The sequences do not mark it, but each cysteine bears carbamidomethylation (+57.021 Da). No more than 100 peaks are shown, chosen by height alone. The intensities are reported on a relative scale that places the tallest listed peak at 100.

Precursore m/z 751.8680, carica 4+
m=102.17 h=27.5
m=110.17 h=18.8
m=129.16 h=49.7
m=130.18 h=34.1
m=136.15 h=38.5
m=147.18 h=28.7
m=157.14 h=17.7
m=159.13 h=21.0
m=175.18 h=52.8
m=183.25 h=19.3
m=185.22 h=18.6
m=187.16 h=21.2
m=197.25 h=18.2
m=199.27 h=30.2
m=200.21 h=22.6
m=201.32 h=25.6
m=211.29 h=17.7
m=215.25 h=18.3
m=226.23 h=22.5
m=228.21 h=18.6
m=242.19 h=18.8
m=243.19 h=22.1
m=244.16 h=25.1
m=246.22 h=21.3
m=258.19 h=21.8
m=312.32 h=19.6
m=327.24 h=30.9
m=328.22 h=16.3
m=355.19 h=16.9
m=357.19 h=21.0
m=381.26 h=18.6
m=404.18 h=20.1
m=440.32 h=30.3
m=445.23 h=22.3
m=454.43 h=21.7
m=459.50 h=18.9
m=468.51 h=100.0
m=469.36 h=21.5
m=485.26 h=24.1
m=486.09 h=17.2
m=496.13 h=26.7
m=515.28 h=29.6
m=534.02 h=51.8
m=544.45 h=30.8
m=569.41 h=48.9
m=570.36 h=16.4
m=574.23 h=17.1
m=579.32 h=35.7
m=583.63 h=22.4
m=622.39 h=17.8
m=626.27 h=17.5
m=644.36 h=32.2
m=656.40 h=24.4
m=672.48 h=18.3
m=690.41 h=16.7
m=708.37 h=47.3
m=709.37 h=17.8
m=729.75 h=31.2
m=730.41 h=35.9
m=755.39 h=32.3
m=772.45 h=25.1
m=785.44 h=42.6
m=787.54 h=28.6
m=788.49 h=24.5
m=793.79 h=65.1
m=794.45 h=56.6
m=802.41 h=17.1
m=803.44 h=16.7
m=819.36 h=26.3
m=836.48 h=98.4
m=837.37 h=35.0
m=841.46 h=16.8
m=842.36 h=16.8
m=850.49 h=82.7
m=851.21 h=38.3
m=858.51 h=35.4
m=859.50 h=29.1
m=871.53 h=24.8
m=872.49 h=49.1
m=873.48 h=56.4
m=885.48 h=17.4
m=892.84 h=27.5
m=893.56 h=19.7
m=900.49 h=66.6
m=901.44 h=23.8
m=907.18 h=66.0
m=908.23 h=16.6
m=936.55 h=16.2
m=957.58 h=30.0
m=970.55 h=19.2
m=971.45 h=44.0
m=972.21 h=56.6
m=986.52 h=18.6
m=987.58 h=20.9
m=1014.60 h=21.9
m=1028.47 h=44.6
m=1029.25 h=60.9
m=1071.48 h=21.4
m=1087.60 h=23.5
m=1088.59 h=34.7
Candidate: RAVIESEN(deam)SAERDQLLENLQEGM(ox)EVK - 0.98
Modified residues: deamidation on N8 and oxidation on M23
Elemental formula: C123H206N36O49S
Mass error: -0.9 ppm
Intensity explained: 35%
Backbone bonds with an ion: 20 of 25
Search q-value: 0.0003
Stretches of unproven order: R1-A2, A10-R12, G22-E24
Explained peaks: y1 147.18 | y2 246.22 | y5 579.32 | y6 708.37 | y7 836.48 | b2 228.21 | b3 327.24 | b4 440.32 | b5 569.41 | b6 656.40 | b7 785.44 | b8 900.49 | b9 987.58 | b12(2+) 672.48 | b13(2+) 729.75 | b14(2+) 793.79 | b15(2+) 850.49 | b16(2+) 907.18 | b17(2+) 971.45 | b18(2+) 1028.47 | y7-17 819.36 | b15-18(2+) 841.46 | a1 or y1-18 129.16 | b5 13C 570.36 | y6 13C 709.37 | y7 13C 837.37 | b8 13C 901.44

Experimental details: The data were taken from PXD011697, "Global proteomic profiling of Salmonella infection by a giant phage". The sample was taken from Salmonella phage SPN3US. Recorded for this sample: material: cells; medium: M9CA medium with glucose. Digestion enzyme: trypsin. Instrument of acquisition: Orbitrap Fusion Lumos. MS2 resolution: low (0.5 m/z tolerance).